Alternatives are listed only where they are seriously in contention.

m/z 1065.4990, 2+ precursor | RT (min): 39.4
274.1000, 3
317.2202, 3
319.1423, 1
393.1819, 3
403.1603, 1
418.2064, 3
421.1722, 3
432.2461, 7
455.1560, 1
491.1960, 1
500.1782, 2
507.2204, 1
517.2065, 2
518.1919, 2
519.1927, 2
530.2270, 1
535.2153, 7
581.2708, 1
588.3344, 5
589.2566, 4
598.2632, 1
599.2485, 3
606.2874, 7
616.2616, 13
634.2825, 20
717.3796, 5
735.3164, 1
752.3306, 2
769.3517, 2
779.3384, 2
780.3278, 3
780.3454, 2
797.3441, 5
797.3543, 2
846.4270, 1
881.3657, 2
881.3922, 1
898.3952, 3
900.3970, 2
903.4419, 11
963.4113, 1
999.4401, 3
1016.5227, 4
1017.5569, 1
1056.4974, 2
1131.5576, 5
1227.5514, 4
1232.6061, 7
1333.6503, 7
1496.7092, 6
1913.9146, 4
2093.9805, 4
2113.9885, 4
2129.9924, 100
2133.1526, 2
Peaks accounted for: 317.2202 is y3, 432.2461 is y4, 588.3344 is y6, 717.3796 is y7, 846.4270 is y8, 903.4419 is y9, 1016.5227 is y10, 1131.5576 is y11, 1232.6061 is y12, 1333.6503 is y13, 1496.7092 is y14, 1913.9146 is y18, 274.1000 is b3, 421.1722 is b4, 535.2153 is b5, 634.2825 is b6, 797.3441 is b7, 898.3952 is b8, 999.4401 is b9, 1227.5514 is b11, 403.1603 is b4-H2O, 517.2065 is b5-H2O, 518.1919 is b5-NH3, 779.3384 is b7-H2O, 780.3278 is b7-NH3, 881.3657 is b8-NH3, 507.2204 is a5, 606.2874 is a6, 769.3517 is a7, 1056.4974 is prec-H2O 2+, 2129.9924 is prec, 319.1423 is internal-GFN, 418.2064 is internal-GFNV
Proposed sequence: SEGFNVYTTDLGEEGVDLGK
How sure: 99%
From protein: Cell cycle transcriptional regulator CtrA (ctrA, B8H358)
Protein positions: 22-41
Residues whose order the peaks leave open: S1-E2, G15-V16, L18-K20

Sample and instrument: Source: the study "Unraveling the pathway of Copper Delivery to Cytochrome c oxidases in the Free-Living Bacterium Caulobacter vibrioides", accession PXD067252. The sample comes from Caulobacter vibrioides NA1000. The peptides come from proteins digested with trypsin. Instrument of acquisition: timsTOF Pro.